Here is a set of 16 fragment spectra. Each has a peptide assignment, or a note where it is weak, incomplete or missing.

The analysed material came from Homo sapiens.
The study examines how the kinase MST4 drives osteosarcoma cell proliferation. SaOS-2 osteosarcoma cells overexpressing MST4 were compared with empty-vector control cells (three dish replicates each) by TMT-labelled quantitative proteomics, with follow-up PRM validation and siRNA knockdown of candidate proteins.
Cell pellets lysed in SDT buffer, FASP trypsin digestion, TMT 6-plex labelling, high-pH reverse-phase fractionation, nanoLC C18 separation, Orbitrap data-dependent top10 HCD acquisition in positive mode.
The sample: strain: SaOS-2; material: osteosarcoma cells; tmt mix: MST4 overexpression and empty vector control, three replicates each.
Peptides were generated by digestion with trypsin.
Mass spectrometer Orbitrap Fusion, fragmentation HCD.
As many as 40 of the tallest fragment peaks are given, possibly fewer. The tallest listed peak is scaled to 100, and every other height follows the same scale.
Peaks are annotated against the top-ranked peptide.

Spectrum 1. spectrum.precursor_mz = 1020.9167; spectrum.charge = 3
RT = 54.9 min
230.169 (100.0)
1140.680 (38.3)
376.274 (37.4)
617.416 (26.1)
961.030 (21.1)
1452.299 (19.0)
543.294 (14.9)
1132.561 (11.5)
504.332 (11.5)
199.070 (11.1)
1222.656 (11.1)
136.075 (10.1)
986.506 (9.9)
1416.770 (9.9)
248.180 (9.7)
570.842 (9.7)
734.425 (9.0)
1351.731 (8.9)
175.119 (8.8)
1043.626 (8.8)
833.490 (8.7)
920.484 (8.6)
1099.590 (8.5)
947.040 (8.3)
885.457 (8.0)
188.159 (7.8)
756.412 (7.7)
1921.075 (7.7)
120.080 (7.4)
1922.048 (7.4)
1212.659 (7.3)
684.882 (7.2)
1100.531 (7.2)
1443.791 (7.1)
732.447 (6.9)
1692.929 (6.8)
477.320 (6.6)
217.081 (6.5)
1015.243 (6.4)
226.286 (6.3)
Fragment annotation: none made
Best candidate: not identified

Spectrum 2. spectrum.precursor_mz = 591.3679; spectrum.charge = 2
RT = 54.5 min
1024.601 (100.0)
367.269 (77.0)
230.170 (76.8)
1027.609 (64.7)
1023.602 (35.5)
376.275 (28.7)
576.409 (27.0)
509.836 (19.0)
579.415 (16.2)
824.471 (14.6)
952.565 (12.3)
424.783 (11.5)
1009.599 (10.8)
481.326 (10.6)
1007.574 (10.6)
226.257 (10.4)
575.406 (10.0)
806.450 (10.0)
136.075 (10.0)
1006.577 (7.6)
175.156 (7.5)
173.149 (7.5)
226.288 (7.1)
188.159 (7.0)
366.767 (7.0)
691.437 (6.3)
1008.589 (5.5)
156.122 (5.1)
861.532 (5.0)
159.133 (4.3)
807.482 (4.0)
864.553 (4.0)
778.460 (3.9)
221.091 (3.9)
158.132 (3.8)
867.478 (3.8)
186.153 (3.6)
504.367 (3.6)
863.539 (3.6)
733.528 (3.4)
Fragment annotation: none made
Best candidate: unidentified

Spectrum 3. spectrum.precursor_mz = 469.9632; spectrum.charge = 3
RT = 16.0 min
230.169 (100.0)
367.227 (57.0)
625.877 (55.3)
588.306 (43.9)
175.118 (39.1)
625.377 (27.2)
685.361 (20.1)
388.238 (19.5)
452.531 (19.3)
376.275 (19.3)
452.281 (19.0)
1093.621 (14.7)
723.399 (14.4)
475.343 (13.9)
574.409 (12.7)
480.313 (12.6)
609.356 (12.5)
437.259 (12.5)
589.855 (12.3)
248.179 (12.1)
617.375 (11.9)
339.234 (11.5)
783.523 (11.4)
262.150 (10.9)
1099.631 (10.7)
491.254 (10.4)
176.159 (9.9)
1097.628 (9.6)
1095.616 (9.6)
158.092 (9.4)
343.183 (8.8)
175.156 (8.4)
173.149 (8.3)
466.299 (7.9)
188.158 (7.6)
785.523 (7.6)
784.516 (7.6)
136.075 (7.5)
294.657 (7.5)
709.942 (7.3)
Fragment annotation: none made
Best candidate: unassigned

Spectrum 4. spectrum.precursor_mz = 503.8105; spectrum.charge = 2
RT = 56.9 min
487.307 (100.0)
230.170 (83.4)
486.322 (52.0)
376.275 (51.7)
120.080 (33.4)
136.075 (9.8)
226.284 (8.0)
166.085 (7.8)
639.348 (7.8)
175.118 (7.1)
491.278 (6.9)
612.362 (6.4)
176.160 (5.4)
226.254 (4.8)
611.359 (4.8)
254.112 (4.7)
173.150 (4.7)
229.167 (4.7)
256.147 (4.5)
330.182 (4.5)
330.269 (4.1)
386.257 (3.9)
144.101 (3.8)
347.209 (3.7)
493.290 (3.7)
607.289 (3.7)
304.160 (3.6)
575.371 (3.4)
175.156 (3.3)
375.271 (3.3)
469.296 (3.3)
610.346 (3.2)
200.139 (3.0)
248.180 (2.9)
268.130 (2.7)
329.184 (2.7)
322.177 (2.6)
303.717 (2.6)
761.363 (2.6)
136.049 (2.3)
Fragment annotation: none made
Best candidate: no peptide assigned

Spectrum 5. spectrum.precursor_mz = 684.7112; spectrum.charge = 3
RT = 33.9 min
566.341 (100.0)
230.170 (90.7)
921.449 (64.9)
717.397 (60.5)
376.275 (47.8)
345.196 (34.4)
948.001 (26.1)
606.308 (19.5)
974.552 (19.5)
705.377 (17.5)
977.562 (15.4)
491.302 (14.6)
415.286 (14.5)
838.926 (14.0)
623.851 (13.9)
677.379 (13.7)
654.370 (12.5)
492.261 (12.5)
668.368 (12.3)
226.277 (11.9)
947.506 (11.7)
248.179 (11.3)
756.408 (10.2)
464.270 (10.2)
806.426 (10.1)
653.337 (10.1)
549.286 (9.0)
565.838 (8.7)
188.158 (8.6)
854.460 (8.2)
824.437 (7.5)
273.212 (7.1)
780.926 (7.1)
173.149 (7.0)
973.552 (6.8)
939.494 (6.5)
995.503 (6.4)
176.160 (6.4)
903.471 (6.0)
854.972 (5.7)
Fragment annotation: none made
Best candidate: no reliable match

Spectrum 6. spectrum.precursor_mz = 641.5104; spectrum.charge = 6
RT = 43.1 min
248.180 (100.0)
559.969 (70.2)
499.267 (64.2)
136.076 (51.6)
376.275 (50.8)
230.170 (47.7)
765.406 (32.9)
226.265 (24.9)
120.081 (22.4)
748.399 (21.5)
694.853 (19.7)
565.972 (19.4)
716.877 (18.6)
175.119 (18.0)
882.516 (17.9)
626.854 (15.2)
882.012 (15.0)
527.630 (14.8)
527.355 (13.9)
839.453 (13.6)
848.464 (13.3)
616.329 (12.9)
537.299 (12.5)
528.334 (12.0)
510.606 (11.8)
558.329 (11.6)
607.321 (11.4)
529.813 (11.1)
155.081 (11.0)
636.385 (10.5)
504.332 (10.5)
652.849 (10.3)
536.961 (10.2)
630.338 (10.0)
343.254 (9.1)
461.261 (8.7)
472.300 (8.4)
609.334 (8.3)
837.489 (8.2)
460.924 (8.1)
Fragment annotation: none made
Best candidate: no confident match

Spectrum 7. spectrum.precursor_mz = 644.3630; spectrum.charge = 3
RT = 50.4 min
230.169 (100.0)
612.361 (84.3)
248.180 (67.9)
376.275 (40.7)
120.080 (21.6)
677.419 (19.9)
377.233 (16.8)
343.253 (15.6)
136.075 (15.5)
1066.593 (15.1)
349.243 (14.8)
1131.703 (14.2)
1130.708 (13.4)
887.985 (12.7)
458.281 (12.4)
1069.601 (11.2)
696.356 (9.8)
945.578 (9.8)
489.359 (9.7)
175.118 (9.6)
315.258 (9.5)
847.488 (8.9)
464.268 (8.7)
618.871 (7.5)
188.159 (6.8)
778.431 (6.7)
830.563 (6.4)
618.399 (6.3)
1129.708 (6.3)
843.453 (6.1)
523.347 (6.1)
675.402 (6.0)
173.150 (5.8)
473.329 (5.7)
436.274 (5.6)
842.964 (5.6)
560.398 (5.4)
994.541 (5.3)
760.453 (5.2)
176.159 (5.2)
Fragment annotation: none made
Best candidate: unknown

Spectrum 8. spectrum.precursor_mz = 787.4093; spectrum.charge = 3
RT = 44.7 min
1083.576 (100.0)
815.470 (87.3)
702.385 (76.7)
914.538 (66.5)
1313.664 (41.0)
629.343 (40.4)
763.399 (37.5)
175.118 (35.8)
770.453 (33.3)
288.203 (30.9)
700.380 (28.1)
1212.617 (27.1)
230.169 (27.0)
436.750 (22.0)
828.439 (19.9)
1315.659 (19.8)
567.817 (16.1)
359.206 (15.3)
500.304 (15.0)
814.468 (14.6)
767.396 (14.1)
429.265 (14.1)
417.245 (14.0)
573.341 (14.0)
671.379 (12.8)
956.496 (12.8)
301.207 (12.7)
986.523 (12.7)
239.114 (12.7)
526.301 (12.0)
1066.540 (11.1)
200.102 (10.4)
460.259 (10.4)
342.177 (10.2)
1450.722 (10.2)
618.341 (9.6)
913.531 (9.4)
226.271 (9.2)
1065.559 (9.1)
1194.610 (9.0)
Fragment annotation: none made
Best candidate: unidentified

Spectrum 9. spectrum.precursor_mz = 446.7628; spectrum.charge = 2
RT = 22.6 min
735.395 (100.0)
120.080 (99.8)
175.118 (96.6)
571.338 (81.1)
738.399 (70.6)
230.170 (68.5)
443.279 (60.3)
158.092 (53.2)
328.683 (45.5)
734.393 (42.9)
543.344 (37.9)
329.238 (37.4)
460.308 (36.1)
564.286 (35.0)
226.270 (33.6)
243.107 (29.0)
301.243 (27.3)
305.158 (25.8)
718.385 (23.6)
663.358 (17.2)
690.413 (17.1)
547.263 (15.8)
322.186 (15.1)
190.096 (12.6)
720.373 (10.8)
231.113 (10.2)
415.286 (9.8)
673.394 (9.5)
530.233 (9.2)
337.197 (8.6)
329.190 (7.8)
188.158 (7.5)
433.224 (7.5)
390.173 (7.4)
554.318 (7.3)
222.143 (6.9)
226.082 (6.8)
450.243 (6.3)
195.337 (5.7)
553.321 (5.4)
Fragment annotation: none made
Best candidate: no confident match

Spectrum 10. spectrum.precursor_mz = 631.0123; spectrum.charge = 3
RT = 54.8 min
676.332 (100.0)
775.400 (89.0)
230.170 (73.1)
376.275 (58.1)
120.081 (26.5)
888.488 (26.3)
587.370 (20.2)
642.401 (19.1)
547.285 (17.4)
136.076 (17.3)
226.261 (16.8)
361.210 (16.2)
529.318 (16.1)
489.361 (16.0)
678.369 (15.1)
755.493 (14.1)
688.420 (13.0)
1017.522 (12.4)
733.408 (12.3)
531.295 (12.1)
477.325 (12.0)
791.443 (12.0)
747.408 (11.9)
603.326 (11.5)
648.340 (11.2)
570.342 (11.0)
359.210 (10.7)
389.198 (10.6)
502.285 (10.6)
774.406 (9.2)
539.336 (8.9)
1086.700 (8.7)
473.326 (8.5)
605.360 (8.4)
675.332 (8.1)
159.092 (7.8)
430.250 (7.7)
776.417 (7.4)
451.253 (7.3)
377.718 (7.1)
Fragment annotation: none made
Best candidate: unidentified

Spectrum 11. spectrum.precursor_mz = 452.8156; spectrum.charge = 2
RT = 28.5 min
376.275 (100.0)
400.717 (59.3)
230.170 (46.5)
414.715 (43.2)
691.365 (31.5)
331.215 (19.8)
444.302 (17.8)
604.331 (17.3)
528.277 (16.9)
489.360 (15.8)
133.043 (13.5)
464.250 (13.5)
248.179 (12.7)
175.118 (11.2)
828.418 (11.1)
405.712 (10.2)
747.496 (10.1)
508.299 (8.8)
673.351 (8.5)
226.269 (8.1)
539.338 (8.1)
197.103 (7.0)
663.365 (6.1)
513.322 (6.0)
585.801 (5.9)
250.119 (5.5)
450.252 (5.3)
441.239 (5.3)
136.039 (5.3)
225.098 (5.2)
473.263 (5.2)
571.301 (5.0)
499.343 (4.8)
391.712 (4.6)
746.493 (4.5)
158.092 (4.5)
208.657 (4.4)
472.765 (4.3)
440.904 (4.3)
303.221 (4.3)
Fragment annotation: none made
Best candidate: none found

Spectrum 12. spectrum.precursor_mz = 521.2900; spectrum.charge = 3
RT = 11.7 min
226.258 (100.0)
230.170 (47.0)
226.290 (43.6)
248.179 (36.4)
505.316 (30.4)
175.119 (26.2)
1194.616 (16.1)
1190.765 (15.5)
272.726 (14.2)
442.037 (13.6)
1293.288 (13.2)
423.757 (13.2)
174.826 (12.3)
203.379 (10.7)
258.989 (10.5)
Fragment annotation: none made
Best candidate: not identified

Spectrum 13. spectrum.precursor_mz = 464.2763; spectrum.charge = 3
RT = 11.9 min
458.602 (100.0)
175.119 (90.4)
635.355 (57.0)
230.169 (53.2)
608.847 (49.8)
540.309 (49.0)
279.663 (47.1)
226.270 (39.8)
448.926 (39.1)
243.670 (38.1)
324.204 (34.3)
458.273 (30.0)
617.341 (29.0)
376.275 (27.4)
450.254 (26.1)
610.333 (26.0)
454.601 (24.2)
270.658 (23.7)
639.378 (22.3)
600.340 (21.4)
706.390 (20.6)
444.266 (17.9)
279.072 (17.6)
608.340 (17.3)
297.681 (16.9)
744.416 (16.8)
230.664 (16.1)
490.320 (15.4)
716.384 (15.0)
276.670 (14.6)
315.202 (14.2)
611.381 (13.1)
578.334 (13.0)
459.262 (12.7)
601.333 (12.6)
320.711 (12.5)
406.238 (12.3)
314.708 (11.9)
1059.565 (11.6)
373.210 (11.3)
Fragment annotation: none made
Best candidate: not identified

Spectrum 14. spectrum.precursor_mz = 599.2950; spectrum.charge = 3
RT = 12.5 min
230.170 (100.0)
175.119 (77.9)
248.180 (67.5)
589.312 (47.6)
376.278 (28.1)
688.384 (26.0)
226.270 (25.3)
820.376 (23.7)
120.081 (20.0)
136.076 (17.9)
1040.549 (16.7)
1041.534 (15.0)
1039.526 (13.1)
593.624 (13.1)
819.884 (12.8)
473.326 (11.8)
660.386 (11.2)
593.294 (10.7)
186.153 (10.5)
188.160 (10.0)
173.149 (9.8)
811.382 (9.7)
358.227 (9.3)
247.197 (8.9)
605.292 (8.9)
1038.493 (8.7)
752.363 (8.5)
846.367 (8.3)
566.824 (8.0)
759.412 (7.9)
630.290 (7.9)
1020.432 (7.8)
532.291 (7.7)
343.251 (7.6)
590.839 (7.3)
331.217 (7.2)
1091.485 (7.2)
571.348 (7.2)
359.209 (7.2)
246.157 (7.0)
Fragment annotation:
y1	175.119
intact tag	230.170
b1	331.217
b4	532.291
b5	589.312
parent-H2O+++	593.294
parent-NH3+++	593.624
y5-NH3	630.290
a6	660.386
b6	688.384
b7	759.412
b15++	811.382
y7-NH3	846.367
y9-NH3	1020.432
Best candidate: [+229.1629]-TGSGGVASSSESNRDR (90%)
Mass error: -1.5 ppm; Protein match: Splicing factor 3A subunit 2 (SF3A2, Q15428); Protein positions: 11-26; Organism: Homo sapiens

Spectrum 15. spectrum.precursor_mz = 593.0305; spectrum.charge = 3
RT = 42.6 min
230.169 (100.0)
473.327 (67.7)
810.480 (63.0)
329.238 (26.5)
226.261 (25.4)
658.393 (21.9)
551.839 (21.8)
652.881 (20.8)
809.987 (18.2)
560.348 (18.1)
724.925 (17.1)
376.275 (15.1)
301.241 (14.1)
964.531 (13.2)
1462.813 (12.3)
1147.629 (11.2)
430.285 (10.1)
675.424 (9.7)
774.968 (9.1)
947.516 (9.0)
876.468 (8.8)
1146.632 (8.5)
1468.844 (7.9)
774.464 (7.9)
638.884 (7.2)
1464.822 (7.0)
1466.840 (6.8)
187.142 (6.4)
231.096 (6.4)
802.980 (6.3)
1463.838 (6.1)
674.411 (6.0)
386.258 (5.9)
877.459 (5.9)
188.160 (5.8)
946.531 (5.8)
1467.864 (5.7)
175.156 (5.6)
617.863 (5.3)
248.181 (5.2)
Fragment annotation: none made
Best candidate: unknown

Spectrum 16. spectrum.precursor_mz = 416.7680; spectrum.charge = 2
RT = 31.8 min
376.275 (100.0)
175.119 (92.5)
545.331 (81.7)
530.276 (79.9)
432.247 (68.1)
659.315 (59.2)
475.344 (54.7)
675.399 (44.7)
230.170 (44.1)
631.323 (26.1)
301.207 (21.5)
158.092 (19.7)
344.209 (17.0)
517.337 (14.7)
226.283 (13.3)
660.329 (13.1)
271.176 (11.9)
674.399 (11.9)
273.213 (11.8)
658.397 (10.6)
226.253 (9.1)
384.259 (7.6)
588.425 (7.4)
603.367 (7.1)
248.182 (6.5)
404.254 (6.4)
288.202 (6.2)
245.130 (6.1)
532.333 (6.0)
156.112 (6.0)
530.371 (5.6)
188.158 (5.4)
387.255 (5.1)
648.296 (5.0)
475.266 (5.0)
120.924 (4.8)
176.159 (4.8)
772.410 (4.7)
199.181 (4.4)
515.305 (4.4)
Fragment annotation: none made
Best candidate: no reliable match